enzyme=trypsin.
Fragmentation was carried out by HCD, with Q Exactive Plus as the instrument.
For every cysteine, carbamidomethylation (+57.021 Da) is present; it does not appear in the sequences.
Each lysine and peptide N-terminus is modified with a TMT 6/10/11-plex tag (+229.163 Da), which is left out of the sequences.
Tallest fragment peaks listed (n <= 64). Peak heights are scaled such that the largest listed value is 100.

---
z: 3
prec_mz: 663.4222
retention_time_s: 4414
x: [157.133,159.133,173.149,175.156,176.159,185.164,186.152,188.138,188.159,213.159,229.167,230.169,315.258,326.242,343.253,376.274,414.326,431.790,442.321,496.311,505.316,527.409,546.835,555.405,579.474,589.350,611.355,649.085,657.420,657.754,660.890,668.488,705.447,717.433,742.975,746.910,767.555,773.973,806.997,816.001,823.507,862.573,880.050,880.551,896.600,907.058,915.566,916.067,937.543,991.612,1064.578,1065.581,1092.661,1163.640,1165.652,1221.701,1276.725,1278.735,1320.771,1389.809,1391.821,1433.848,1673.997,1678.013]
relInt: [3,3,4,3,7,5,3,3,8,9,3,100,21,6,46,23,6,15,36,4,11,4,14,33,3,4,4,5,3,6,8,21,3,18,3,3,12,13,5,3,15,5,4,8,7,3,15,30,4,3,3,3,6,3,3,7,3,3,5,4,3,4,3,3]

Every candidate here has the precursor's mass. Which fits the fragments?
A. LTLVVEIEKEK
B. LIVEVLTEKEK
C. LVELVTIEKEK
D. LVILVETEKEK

Choice D, LVILVETEKEK. Matched b and y ions by option: 9 for A, 15 for B, 11 for C and 23 for D.

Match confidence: very high
Interpreted peaks: 185.164 = VI-CO internal | 213.159 = VI internal | 230.169 = intact tag | 315.258 = a(1) | 326.242 = VIL internal | 343.253 = b(1) | 376.274 = y(1) | 414.326 = a(2) | 431.790 = y(3)^2 | 442.321 = b(2) | 496.311 = y(4)^2 | 505.316 = y(2) | 527.409 = a(3) | 546.835 = y(5)^2 | 555.405 = b(3) | 611.355 = y(6)^2 | 657.420 = parent-H2O^3 | 657.754 = parent-H2O^3 iso1 | 660.890 = y(7)^2 | 668.488 = b(4) | 717.433 = y(8)^2 | 767.555 = b(5) | 773.973 = y(9)^2 | 806.997 = b(10)^2 | 823.507 = y(10)^2 | 862.573 = y(3) | 896.600 = b(6) | 991.612 = y(4) | 1092.661 = y(5) | 1221.701 = y(6) | 1320.771 = y(7) | 1433.848 = y(8)